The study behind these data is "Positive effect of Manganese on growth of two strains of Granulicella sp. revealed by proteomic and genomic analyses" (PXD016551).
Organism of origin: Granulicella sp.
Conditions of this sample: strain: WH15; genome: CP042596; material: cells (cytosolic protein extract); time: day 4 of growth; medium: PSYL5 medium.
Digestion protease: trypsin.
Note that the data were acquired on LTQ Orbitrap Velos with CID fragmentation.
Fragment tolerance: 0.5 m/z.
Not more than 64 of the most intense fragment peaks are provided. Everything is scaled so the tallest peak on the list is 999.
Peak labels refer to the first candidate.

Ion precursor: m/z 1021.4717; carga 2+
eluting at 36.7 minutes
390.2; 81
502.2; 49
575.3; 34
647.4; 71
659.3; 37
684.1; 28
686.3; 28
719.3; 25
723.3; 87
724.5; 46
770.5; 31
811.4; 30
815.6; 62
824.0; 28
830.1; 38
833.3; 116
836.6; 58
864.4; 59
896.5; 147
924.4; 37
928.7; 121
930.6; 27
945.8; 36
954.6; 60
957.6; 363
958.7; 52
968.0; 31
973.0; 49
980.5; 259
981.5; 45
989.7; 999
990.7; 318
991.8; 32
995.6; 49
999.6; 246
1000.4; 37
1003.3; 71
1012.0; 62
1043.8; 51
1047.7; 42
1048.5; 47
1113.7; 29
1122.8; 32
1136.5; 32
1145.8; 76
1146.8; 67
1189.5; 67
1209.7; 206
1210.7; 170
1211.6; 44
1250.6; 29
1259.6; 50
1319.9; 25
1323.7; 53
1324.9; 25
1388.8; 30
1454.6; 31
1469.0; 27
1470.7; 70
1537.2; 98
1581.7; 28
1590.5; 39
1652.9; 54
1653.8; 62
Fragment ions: 390.2: y4 | 723.3: y7 | 836.6: y8 | 999.6: y9 | 1209.7: y11 | 1323.7: y12 | 1470.7: y13 | 864.4: y16(2+) | 928.7: y17(2+) | 719.3: b7 | 833.3: b8 | 930.6: b9 | 1319.9: b12 | 1652.9: b15 | 1581.7: y15-NH3 | 1189.5: b11-NH3 | 724.5: y7 13C | 1210.7: y11 13C | 1653.8: b15 13C
Best candidate: ADKEGAM(ox)NPIYIM(ox)ADSGAR (99%)
Chemical formula: C84H136N24O31S2
Error: +2.1 ppm
Stretches of unproven order: A1-D2, E4-A6, M13-D15, S16-R19